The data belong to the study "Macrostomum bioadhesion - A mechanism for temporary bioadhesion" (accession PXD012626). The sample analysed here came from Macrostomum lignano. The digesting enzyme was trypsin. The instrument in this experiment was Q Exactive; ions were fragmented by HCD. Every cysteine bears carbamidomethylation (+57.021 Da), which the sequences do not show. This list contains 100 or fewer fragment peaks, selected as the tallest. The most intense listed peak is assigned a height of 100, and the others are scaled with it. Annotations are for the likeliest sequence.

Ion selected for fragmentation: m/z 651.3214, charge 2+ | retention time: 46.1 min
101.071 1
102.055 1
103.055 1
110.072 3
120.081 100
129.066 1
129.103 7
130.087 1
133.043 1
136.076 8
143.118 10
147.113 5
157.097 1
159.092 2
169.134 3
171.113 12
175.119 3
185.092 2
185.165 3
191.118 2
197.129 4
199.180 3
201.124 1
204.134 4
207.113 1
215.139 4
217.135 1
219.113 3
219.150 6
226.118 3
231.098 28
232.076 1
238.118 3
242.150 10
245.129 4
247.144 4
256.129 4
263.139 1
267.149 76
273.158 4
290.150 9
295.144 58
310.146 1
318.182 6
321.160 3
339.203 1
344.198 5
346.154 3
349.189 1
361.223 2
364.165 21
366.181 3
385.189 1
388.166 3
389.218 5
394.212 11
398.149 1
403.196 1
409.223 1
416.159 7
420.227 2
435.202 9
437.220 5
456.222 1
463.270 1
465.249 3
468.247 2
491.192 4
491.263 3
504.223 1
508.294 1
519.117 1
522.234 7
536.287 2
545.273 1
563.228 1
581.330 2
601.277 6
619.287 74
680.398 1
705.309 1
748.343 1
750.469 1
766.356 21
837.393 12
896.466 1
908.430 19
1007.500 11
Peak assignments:
Imm-F	120.08
y1-H2O	129.10
y1-NH3	130.09
Imm-C(cam)	133.04
VA-CO internal	143.12
y1	147.11
PS-CO internal	157.10
VA internal	171.11
PS internal	185.09
AF-CO internal	191.12
y2	204.13
FP-CO internal	217.14
AF internal	219.11
FV-CO internal	219.15
AC internal	232.08
PSA-H2O internal	238.12
VAA internal	242.15
FP internal	245.13
FV internal	247.14
PSA internal	256.13
a2	267.15
AAF internal	290.15
b2	295.14
y6^2+	310.15
FVA internal	318.18
y3-H2O	346.15
y3	364.17
FVAA internal	389.22
b3	394.21
AFPS internal	403.20
PSAC internal	416.16
y4	435.20
b4	465.25
y5-H2O	504.22
a5	508.29
y5	522.23
b5	536.29
y6-H2O	601.28
y6	619.29
y7-H2O	748.34
y7	766.36
y8	837.39
y9	908.43
y10	1007.50
Call: FFVAAFPSACGK 0.99
Mods: only the fixed ones; Precursor mass error: +0.6 ppm; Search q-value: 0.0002